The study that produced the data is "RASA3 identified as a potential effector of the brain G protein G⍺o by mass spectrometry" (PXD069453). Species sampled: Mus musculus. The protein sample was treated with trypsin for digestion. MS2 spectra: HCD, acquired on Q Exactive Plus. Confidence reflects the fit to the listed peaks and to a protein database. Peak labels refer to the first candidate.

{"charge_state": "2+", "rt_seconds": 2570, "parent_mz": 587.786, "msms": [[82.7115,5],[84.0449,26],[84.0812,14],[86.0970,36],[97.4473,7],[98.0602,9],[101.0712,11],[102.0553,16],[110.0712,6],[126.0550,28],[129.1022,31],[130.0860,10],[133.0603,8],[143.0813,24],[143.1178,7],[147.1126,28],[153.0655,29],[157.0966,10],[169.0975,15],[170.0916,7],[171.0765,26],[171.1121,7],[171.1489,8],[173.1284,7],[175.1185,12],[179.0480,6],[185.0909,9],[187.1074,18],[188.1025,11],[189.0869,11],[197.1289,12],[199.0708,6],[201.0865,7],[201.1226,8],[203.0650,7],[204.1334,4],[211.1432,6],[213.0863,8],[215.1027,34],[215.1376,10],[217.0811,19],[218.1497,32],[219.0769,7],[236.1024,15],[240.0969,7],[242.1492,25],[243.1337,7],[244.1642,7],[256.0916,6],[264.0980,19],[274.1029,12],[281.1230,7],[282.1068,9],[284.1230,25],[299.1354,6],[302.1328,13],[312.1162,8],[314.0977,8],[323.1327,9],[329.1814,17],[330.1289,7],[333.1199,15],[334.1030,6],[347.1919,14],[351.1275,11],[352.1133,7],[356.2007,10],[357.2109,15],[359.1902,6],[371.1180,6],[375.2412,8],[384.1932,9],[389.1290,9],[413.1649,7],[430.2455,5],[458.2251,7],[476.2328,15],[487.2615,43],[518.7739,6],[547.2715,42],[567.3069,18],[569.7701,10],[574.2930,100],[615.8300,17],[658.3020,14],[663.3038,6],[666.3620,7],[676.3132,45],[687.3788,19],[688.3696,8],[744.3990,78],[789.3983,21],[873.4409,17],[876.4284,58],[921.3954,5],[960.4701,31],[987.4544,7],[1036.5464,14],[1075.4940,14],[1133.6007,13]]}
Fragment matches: 876.4284 is y8, 676.3132 is y6, 547.2715 is y5, 86.0970 is Imm-L/I, 218.1497 is y2, 129.1022 is y1-H2O, 147.1126 is y1, 171.0765 is b1, 84.0449 is Imm-E-H2O, 143.0813 is a1, 789.3983 is y7, 329.1814 is y3-H2O, 102.0553 is Imm-E, 476.2328 is y4, 84.0812 is Imm-K-NH3, 347.1919 is y3, 658.3020 is y6-H2O, 101.0712 is Imm-Q, 130.0860 is y1-NH3, 282.1068 is b2-NH3, 312.1162 is internal EAE-H2O, 201.1226 is y2-NH3, 281.1230 is b2-H2O, 987.4544 is y9-NH3, 330.1289 is internal EAE, 458.2251 is y4-H2O, 299.1354 is b2
Sequences that fit:
  (+42.01)-QQSLEAEEAK | good
Chemical formula: C48H79N13O21; Theoretical neutral mass: 1173.5513 Da; Matched intensity: 35%; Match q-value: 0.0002; From protein: Drebrin (Dbn1, Q9QXS6); Location: 239-248; Precursor neutral mass: 1173.557 Da; Order taken from the database: none